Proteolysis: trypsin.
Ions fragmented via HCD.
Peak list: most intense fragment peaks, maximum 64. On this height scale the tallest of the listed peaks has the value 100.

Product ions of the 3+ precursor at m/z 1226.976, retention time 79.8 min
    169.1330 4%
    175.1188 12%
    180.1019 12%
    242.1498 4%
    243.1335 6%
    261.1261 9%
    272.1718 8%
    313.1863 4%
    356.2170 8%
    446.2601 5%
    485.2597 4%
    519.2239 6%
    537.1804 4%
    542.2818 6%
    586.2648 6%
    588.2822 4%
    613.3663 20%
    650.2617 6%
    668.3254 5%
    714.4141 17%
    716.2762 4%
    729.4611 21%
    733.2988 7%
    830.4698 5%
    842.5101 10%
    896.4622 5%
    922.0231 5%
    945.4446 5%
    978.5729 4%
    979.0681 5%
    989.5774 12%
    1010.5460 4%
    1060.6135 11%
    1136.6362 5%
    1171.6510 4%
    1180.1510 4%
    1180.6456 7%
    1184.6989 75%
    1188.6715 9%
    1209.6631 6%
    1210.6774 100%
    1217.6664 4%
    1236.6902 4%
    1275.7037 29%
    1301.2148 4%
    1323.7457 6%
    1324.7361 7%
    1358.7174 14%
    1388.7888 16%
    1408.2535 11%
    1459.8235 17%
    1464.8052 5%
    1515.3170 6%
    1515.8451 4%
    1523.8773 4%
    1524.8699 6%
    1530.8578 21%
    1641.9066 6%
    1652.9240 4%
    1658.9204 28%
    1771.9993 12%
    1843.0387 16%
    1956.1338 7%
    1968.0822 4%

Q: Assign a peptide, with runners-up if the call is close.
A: IM[Oxidation]SGNMTLVDELSGMQLAIQAAISQAFKTPEVIR, probability 90%

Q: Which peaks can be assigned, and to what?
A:
ion	m/z
y1	175.12
y5	613.37
y6	714.41
y7	842.51
y8	989.58
y9	1060.61
y10	1188.67
y11	1275.70
y12	1388.79
y13	1459.82
y14	1530.86
y15	1658.92
y16	1772.00
y17	1843.04
y17++	922.02
y18	1956.13
y18++	978.57
y21++	1136.64
y22++	1180.15
y23++	1236.69
y24++	1301.21
y25++	1358.72
y26++	1408.25
y27++	1464.81
y28++	1515.32
b2	261.13
b5	519.22
b6	650.26
y10-NH3	1171.65
y15-NH3	1641.91
b6-CH4SO	586.26
b7-H2O	733.30
b9-H2O	945.44
internal QL	242.15
internal EL	243.13
internal QLA	313.19
y18++ isotope	979.07
y22++ isotope	1180.65

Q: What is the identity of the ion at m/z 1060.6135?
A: For m/z 1060.6135, the assignment is y9: the last 9 residues (AFKTPEVIR), charge 1+.

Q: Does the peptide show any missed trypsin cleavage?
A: Cleavage did not occur after K28; the total is 1.

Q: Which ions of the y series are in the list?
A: y1, y5, y6, y7, y8, y9, y10, y11, y12, y13, y14, y15, y16, y17, y18, y21, y22, y23, y24, y25, y26, y27 and y28.

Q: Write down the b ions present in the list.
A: b2, b5 and b6.